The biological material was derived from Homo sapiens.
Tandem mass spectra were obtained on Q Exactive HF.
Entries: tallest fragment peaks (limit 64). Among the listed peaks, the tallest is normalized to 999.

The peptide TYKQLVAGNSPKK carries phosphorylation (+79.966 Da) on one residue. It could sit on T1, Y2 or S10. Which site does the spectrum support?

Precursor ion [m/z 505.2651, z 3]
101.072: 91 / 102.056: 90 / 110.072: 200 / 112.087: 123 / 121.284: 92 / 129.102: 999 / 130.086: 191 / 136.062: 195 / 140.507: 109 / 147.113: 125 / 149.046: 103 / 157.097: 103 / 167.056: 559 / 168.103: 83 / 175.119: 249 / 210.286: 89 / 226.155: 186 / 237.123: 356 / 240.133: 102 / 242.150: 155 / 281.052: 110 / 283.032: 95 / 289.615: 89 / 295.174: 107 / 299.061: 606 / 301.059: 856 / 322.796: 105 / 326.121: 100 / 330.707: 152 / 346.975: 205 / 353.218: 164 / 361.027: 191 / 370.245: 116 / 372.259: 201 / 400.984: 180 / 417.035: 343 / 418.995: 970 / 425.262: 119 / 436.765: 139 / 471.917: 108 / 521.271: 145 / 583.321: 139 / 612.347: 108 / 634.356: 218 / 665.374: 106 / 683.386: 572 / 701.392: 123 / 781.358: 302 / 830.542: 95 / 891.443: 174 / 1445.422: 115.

S10 is the site: TYKQLVAGNS(ph)PKK. Ion(s) b4 at 521.271, b5 at 634.356 and y7 at 781.358: match for S10, no match for Y2. Fits S10, not T1: b4 at 521.271, b5 at 634.356 and y7 at 781.358.

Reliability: firm
Fragment annotation: 129.102 (y1-H2O); 683.386 (y7-H3PO4); 237.123 (a2); 781.358 (y7); 634.356 (b5); 372.259 (y3); 130.086 (y1-NH3); 521.271 (b4); 147.113 (y1); 612.347 (y6-H3PO4); 101.072 (immonium Q)